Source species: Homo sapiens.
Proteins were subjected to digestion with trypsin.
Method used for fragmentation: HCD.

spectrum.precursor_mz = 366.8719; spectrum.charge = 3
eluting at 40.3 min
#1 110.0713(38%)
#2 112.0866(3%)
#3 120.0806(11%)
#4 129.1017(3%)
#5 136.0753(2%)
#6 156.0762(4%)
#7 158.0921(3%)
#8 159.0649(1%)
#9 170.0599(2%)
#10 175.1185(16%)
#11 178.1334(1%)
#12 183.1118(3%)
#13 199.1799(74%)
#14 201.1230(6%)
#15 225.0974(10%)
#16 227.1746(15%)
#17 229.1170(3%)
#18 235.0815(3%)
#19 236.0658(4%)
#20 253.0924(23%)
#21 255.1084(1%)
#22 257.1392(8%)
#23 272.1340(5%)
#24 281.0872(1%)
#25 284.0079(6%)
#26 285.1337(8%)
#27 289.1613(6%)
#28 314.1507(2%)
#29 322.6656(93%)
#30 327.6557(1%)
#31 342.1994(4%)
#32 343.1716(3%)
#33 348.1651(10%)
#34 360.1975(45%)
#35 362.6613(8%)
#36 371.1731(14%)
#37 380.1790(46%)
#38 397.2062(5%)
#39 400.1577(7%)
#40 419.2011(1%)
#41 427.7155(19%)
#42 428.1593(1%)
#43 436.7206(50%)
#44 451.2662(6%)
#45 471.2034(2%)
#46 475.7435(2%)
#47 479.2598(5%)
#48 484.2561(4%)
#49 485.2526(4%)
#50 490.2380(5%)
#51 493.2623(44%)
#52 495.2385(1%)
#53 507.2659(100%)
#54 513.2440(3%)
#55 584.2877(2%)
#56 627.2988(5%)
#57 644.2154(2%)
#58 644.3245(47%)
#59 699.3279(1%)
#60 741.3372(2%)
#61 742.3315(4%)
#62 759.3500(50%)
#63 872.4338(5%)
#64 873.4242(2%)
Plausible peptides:
1. ILLDHFANR (confidence 65%)
2. LLLDHFANR (confidence 35%)
The I/L forms fit the peaks equally well.
Precursor neutral mass: 1097.594 Da
Fragment annotation under the best match:
#1 110.0713(38%) "H immonium"
#2 112.0866(3%) "R-17 immonium"
#3 120.0806(11%) "F immonium"
#4 129.1017(3%) "unassigned"
#5 136.0753(2%) "unassigned"
#6 156.0762(4%) "unassigned"
#7 158.0921(3%) "y1-17"
#8 159.0649(1%) "unassigned"
#9 170.0599(2%) "unassigned"
#10 175.1185(16%) "y1"
#11 178.1334(1%) "unassigned"
#12 183.1118(3%) "unassigned"
#13 199.1799(74%) "a2"
#14 201.1230(6%) "LD-28 internal"
#15 225.0974(10%) "DH-28 internal"
#16 227.1746(15%) "b2"
#17 229.1170(3%) "LD internal"
#18 235.0815(3%) "unassigned"
#19 236.0658(4%) "unassigned"
#20 253.0924(23%) "DH internal"
#21 255.1084(1%) "unassigned"
#22 257.1392(8%) "HF-28 internal"
#23 272.1340(5%) "y2-17"
#24 281.0872(1%) "unassigned"
#25 284.0079(6%) "unassigned"
#26 285.1337(8%) "HF internal"
#27 289.1613(6%) "y2"
#28 314.1507(2%) "y5-17^2+"
#29 322.6656(93%) "y5^2+"
#30 327.6557(1%) "unassigned"
#31 342.1994(4%) "LLD internal"
#32 343.1716(3%) "y3-17"
#33 348.1651(10%) "unassigned"
#34 360.1975(45%) "y3"
#35 362.6613(8%) "unassigned"
#36 371.1731(14%) "y6-18^2+"
#37 380.1790(46%) "y6^2+"
#38 397.2062(5%) "unassigned"
#39 400.1577(7%) "DHF internal"
#40 419.2011(1%) "unassigned"
#41 427.7155(19%) "y7-18^2+"
#42 428.1593(1%) "unassigned"
#43 436.7206(50%) "y7^2+"
#44 451.2662(6%) "unassigned"
#45 471.2034(2%) "unassigned"
#46 475.7435(2%) "unassigned"
#47 479.2598(5%) "LLDH internal"
#48 484.2561(4%) "y8-18^2+"
#49 485.2526(4%) "unassigned"
#50 490.2380(5%) "y4-17"
#51 493.2623(44%) "y8^2+"
#52 495.2385(1%) "unassigned"
#53 507.2659(100%) "y4"
#54 513.2440(3%) "LDHF internal"
#55 584.2877(2%) "unassigned"
#56 627.2988(5%) "y5-17"
#57 644.2154(2%) "unassigned"
#58 644.3245(47%) "y5"
#59 699.3279(1%) "unassigned"
#60 741.3372(2%) "y6-18"
#61 742.3315(4%) "y6-17"
#62 759.3500(50%) "y6"
#63 872.4338(5%) "y7"
#64 873.4242(2%) "unassigned"